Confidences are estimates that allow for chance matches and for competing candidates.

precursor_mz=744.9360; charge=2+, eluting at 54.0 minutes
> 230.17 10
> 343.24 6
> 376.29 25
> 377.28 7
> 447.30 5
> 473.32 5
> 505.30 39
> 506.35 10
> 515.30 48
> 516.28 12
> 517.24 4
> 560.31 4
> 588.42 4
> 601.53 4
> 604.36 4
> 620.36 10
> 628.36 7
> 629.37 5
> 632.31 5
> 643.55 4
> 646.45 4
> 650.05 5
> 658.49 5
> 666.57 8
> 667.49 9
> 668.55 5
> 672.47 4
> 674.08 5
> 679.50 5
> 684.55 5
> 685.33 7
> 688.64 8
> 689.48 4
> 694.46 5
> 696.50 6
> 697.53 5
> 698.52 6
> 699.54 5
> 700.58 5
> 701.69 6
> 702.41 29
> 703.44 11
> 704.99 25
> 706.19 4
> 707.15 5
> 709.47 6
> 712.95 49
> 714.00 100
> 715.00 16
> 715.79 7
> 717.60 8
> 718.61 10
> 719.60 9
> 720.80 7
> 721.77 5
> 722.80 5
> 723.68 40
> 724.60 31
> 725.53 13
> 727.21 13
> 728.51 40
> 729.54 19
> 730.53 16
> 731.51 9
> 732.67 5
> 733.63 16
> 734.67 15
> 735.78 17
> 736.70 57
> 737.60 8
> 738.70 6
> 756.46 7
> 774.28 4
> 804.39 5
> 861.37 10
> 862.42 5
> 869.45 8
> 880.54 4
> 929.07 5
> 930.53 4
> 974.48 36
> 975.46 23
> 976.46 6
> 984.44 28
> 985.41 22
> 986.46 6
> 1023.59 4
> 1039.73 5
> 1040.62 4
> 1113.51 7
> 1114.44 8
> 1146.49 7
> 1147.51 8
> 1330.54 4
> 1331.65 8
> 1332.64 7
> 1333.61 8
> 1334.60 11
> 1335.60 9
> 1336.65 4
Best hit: [TMT6plex]-LGDLGAIDEK[TMT6plex]
Probability correct: 0.99
Modifications: a TMT 6/10/11-plex tag on the N-terminus and a TMT 6/10/11-plex tag on K10 | Chemical formula: C60[13C]8H115N13[15N]2O21 | Precursor mass error: -1.8 ppm | Explained intensity: 31% | Cleavages seen: 8 of 9 | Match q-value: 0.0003 | Protein match: Structural maintenance of chromosomes protein 4 (SMC4, Q9NTJ3) | Protein positions: 619-628 | Measured neutral mass: 1487.857 Da | Stretches of unproven order: G2-D3
Fragment assignments: 343.24 = b1 | 376.29 = y1 | 377.28 = y1 iso1 | 505.30 = y2 | 506.35 = y2 iso1 | 515.30 = b3 | 516.28 = b3 iso1 | 620.36 = y3 | 628.36 = b4 | 667.49 = b5-18 | 685.33 = b5 | 733.63 = y4 | 735.78 = p-18^2+ | 756.46 = b6 | 804.39 = y5 | 861.37 = y6 | 862.42 = y6 iso1 | 869.45 = b7 | 974.48 = y7 | 975.46 = y7 iso1 | 984.44 = b8 | 985.41 = b8 iso1 | 1113.51 = b9 | 1146.49 = y9

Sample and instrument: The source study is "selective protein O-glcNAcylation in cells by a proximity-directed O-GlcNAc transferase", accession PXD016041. Source organism: Homo sapiens. Proteins were digested with trypsin. Precursors were fragmented using CID; instrument: LTQ Orbitrap. MS2 resolution: low (0.5 m/z tolerance).